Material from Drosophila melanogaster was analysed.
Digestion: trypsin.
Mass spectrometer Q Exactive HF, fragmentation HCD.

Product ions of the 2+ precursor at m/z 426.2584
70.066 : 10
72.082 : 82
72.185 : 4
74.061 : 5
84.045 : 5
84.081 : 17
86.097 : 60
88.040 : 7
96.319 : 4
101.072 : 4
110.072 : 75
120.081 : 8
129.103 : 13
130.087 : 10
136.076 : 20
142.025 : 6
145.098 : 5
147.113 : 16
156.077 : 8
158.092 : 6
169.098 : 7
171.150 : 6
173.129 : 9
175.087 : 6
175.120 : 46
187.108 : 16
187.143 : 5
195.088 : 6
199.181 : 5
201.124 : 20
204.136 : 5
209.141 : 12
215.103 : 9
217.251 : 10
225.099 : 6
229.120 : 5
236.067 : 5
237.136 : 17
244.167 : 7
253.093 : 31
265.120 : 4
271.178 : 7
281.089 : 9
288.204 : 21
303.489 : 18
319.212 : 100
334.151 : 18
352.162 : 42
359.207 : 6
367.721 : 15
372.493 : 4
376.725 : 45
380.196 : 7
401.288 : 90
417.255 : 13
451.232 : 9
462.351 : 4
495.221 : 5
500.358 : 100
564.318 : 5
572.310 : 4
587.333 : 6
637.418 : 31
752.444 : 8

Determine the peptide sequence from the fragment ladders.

The precursor is at m/z 426.2584, its charge is 2+, and its neutral mass is 850.502 Da.

y ladder, starting at 19.018 for water plus a proton, read from the C-terminus:
y1 175.120: +156.102 = R
y2 288.204: +113.084 = L/I
y3 401.288: +113.084 = L/I
y4 500.358: +99.070 = V
y5 637.418: +137.060 = H
y6 752.444: +115.026 = D
Last y ion to MH+: 99.07 = V

b series, read from the N-terminus, starting from a proton (1.007):
b2 215.103: +214.096 = a mass that would fit D + V
b3 352.162: +137.059 = H
b4 451.232: +99.070 = V
b5 564.318: +113.086 = L/I
(MH+ - H2O) less the final b ion: 269.18 = a mass that would fit L/I + R

Spectrum assigned to VDHVLIR (calc. 850.502 Da). The steps do not tell L from I, so the letters chosen there are not shown by the ladders.

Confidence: 0.99
Explained peaks:
immonium V: 72.082
immonium L/I: 86.097
immonium D: 88.040
immonium H: 110.072
y1-NH3: 158.092
y1: 175.120
a2: 187.108
internal HV-CO: 209.141
b2: 215.103
internal DH-CO: 225.099
internal HV: 237.136
internal DH: 253.093
y2-NH3: 271.178
y2: 288.204
y5^2+: 319.212
b3-H2O: 334.151
b3: 352.162
y6-H2O^2+: 367.721
y6^2+: 376.725
y3: 401.288
p-H2O^2+: 417.255
b4: 451.232
y4: 500.358
b5: 564.318
y5: 637.418
y6: 752.444